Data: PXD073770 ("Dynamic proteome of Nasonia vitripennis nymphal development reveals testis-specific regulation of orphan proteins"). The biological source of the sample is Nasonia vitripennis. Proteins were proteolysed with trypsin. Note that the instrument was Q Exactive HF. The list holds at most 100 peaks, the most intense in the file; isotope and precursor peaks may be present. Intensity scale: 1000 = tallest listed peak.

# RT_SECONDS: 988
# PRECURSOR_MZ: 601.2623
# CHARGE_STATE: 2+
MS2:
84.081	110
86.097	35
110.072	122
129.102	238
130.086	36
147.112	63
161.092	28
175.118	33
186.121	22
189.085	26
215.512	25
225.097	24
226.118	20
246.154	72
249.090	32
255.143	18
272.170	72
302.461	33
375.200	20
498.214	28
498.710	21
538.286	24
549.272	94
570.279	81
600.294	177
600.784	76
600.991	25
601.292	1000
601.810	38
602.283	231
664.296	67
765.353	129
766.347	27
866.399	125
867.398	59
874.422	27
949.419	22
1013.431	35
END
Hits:
* TSM[+15.9949]TTDYNPR: 99%
Formula: C48H76N14O20S
Theoretical neutral mass: 1200.5081 Da
Intensity explained: 21%
Cleavages seen: 7 of 9
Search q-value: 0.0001
Protein: 15-hydroxyprostaglandin dehydrogenase [NAD(+)] (103315740, A0A7M7H8T2)
Order not fixed by the main ion series: T1-S2, Y7-N8
Peak annotations:
ion	m/z
y1+	175.118
y2+	272.170
y4+	549.272
y5+	664.296
y6+	765.353
y7+	866.399
y8+	1013.431
b2+	189.085
y2-NH3+	255.143
y8-H2O++	498.214
a2+	161.092
y7+ isotope	867.398